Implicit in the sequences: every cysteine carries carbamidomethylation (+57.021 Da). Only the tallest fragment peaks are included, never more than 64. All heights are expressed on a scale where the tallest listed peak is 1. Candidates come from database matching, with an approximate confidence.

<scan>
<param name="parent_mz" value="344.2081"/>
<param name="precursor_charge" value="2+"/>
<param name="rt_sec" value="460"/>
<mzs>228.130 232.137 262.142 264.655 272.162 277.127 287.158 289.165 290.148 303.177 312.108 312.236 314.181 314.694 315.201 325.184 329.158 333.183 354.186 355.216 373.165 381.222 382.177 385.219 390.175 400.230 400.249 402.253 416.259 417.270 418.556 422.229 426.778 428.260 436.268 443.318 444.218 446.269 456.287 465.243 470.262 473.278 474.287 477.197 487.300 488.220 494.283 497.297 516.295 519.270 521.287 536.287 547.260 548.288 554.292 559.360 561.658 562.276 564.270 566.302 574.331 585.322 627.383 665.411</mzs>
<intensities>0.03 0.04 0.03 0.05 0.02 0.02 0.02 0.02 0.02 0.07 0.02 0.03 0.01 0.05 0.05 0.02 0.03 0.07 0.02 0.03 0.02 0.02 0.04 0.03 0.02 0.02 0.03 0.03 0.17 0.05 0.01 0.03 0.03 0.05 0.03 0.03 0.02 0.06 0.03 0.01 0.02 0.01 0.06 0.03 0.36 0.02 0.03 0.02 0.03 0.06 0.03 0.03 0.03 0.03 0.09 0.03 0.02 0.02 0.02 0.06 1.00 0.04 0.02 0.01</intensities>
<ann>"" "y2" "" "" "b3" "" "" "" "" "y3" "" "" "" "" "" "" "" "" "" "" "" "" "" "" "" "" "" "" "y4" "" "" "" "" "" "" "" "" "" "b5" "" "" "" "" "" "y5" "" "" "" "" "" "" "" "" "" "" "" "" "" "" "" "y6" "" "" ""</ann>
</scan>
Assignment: LSALAGR
Posterior probability: 90%
Formula: C29H54N10O9
Calculated monoisotopic mass: 686.4075 Da
Protein match: UDP-N-acetylmuramoyl-L-alanyl-D-glutamate--2,6-diaminopimelate ligase (murE, Q8X9Z2)
Species: Escherichia coli
Observed mass: 686.402 Da
Stretches of unproven order: G6-R7

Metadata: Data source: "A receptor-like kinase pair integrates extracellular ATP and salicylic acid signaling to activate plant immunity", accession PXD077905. This one is from Escherichia coli. The sample: material: recombinant protein gel band from in vitro kinase reaction; extract: in-gel trypsin digest. The protein sample was treated with trypsin for digestion. Instrument of acquisition: timsTOF Pro 2.